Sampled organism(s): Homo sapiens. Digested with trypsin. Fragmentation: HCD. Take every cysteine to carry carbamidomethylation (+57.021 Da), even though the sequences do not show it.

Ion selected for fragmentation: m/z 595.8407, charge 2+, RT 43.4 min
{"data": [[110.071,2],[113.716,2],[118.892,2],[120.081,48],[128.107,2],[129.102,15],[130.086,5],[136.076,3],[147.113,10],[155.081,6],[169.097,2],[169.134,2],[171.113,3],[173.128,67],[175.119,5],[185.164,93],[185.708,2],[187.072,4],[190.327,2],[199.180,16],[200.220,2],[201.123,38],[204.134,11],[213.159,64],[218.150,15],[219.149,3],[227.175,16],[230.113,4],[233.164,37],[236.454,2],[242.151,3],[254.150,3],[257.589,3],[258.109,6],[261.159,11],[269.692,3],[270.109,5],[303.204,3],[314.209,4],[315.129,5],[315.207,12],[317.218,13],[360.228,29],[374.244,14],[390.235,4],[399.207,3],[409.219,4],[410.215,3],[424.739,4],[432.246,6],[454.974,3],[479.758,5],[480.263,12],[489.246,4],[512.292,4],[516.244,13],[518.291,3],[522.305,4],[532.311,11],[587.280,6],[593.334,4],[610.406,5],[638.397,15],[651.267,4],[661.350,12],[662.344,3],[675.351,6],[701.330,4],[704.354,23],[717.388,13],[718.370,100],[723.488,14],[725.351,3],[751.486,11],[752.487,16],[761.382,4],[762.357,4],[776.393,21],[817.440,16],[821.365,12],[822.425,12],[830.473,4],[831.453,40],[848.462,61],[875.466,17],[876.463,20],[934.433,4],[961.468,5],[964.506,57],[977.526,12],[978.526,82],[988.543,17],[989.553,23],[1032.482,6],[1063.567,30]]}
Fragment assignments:
y1 +K	147.113
y2 +A	218.150
y3 +V	317.218
y5 +QS	532.311
y6 +E	661.350
y7 +G	718.370
y8 +L	831.453
y9 +F	978.526
b2 +LV	213.159
b3 +F	360.228
y1-H2O	129.102
y1-NH3	130.086
y2-NH3	201.123
a2	185.164
internal LG	171.113
internal GE	187.072
internal EQ-CO	230.113
internal FL-CO	233.164
internal EQ	258.109
internal FL	261.159
internal GEQ	315.129
F immonium	120.081
Top hit: LVFLGEQSVAK
Conf.: firm, 99%
PTMs: none | Elemental formula: C55H91N13O16 | Monoisotopic mass: 1189.6707 Da | Precursor error: -3.2 ppm | Share of listed intensity explained: 47% | Backbone bonds with an ion: 8 of 10 | Precursor neutral mass: 1189.667 Da | Residues whose order the peaks leave open: L1-V2, Q7-S8